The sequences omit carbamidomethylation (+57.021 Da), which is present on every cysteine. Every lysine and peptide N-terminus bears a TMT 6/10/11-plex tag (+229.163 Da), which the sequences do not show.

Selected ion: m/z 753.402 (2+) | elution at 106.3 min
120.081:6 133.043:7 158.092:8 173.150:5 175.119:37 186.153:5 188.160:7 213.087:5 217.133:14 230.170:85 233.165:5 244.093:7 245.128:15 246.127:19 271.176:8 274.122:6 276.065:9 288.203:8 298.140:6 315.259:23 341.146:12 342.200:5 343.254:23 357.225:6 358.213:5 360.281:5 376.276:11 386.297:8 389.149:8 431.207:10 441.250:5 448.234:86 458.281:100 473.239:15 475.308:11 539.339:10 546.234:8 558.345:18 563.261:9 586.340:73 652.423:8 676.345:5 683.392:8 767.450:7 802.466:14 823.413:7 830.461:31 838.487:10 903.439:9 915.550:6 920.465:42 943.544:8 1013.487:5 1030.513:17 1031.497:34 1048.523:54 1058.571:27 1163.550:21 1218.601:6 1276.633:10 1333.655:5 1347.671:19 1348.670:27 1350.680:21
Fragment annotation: 120.081 is F immonium | 133.043 is C(cam) immonium | 158.092 is y1-NH3 | 175.119 is y1 | 217.133 is internal-PF-CO | 230.170 is cleaved tag | 244.093 is internal-DQ | 245.128 is internal-PF | 246.127 is internal-CI-CO | 271.176 is y2-NH3 | 274.122 is internal-CI | 276.065 is internal-DC | 288.203 is y2 | 315.259 is a1 | 341.146 is internal-DQP | 343.254 is b1 | 358.213 is internal-PFI | 389.149 is internal-IDC | 431.207 is y3-NH3 | 448.234 is y3 | 458.281 is b2 | 473.239 is internal-PFID | 546.234 is y4-NH3 | 558.345 is a3 | 563.261 is y4 | 586.340 is b3 | 676.345 is y5 | 683.392 is b4 | 802.466 is a5 | 823.413 is y6 | 830.461 is b5 | 903.439 is y7-NH3 | 915.550 is a6 | 920.465 is y7 | 943.544 is b6 | 1030.513 is y8-H2O | 1031.497 is y8-NH3 | 1048.523 is y8 | 1058.571 is b7 | 1163.550 is y9 | 1218.601 is b8
Proposed sequence: LDQPFIDCIR (confidence 0.99)
Modifications: only the fixed ones; Theoretical neutral mass: 1504.7911 Da; Intensity explained: 81%; From protein: Prolyl endopeptidase-like (Prepl, Q8C167); Location: 151-160; Organism: Mus musculus; Residues the ladder does not order: none

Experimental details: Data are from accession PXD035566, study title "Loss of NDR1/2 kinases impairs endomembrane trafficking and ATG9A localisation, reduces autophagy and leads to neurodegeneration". Sample: Mus musculus. Experimental condition: strain: C57BL/6J background; material: hippocampus; time: postnatal day 20; extract: total proteome (phospho-enrichment flow-through), high-pH reversed-phase fraction; tmt mix: 5 control and 5 Ndr1/2 double knockout hippocampi; fraction: high-pH fraction 4. Digestion of the proteins employed trypsin. Fragmentation by HCD; spectra measured on Orbitrap Eclipse.